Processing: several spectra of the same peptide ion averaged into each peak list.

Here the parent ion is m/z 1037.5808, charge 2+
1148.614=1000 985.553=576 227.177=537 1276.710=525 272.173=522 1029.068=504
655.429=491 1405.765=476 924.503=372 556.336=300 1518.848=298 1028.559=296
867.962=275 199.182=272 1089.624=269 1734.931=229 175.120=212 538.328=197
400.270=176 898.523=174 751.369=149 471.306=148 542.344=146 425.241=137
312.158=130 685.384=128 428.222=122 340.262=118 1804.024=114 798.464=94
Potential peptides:
#1 IIISELEKYSQDLAAKPR: 0.99
Calculated mass: 2073.1470 Da | Bonds covered: 14 of 17
Fragment assignments:
175.120: y1
272.173: y2
400.270: y3
471.306: y4
542.344: y5
655.429: y6
898.523: y8
985.553: y9
1148.614: y10
1276.710: y11
1405.765: y12
1518.848: y13
1734.931: y15
867.962: y15++
924.503: y16++
227.177: b2
340.262: b3
556.336: b5
798.464: b7
1089.624: b9
538.328: b5-H2O
199.182: a2
1029.068: parent-NH3++
428.222: internal QDLA

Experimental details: The sample was sourced from Escherichia coli. The fragmentation method was HCD.